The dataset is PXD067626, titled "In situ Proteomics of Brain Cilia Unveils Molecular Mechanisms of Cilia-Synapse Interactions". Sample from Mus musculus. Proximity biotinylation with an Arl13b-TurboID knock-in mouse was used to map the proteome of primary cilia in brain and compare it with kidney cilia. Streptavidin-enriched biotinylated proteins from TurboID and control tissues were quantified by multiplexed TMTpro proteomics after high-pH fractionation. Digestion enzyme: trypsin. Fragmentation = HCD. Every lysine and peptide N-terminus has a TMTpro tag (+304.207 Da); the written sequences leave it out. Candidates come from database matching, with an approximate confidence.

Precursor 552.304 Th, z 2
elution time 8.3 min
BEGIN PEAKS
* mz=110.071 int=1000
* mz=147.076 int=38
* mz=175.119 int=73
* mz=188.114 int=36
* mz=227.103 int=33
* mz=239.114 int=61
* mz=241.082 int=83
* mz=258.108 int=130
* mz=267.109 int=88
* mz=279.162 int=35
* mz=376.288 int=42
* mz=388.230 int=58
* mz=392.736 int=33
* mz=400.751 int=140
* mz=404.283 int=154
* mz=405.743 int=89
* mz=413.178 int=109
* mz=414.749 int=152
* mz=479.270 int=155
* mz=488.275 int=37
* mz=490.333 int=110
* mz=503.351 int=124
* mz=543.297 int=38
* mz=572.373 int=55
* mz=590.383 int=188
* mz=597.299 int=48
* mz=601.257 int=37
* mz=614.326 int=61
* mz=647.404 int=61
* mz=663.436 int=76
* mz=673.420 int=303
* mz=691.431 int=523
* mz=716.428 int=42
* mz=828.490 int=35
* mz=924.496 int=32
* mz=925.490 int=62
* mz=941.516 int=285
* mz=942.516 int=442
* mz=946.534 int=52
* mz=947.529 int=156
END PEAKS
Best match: VVSTHEQ
Assignment confidence: 0.98
Modified residues: only the fixed ones | Chemical formula: C41[13C]7H79N11[15N]2O16 | Theoretical neutral mass: 1102.5943 Da | Intensity explained: 64% | Bond coverage: 6 of 6 | Neutral mass: 1102.593 Da | Specificity: one end was not made by the enzyme | Stretches of unproven order: none
Peak labels:
BEGIN PEAKS
* mz=110.071 int=1000 immonium H
* mz=147.076 int=38 y1
* mz=175.119 int=73 unassigned
* mz=188.114 int=36 unassigned
* mz=227.103 int=33 unassigned
* mz=239.114 int=61 internal-TH
* mz=241.082 int=83 unassigned
* mz=258.108 int=130 y2-18
* mz=267.109 int=88 internal-HE
* mz=279.162 int=35 unassigned
* mz=376.288 int=42 a1
* mz=388.230 int=58 unassigned
* mz=392.736 int=33 unassigned
* mz=400.751 int=140 unassigned
* mz=404.283 int=154 b1
* mz=405.743 int=89 b5-18^2
* mz=413.178 int=109 y3
* mz=414.749 int=152 b5^2
* mz=479.270 int=155 b6^2
* mz=488.275 int=37 unassigned
* mz=490.333 int=110 unassigned
* mz=503.351 int=124 b2
* mz=543.297 int=38 p-18^2
* mz=572.373 int=55 b3-18
* mz=590.383 int=188 b3
* mz=597.299 int=48 unassigned
* mz=601.257 int=37 y5
* mz=614.326 int=61 unassigned
* mz=647.404 int=61 unassigned
* mz=663.436 int=76 a4
* mz=673.420 int=303 b4-18
* mz=691.431 int=523 b4
* mz=716.428 int=42 unassigned
* mz=828.490 int=35 b5
* mz=924.496 int=32 unassigned
* mz=925.490 int=62 unassigned
* mz=941.516 int=285 unassigned
* mz=942.516 int=442 unassigned
* mz=946.534 int=52 unassigned
* mz=947.529 int=156 unassigned
END PEAKS